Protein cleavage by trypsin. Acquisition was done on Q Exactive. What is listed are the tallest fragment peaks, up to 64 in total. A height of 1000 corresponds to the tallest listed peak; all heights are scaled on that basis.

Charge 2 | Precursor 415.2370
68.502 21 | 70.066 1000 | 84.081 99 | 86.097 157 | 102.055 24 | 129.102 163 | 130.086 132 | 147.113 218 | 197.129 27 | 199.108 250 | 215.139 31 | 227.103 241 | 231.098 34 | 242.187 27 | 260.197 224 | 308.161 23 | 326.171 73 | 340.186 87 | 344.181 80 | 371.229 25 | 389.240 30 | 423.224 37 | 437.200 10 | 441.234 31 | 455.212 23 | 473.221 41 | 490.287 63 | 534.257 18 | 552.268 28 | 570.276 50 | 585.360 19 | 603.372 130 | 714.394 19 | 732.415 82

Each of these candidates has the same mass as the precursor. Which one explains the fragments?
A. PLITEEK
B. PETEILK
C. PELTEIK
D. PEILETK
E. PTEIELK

C, sequence PELTEIK.

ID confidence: high, 99%
Matched peaks: 70.066 = imm(P); 84.081 = imm(K-17); 86.097 = imm(L/I); 102.055 = imm(E); 129.102 = y1-18; 130.086 = y1-17; 147.113 = y1; 197.129 = LT-18 internal; 199.108 = a2; 215.139 = LT internal; 227.103 = b2; 231.098 = TE internal; 242.187 = y2-18; 260.197 = y2; 326.171 = ELT-18 internal; 340.186 = b3; 344.181 = ELT internal; 371.229 = y3-18; 389.240 = y3; 423.224 = b4-18; 441.234 = b4; 473.221 = ELTE internal; 490.287 = y4; 552.268 = b5-18; 570.276 = b5; 585.360 = y5-18; 603.372 = y5; 732.415 = y6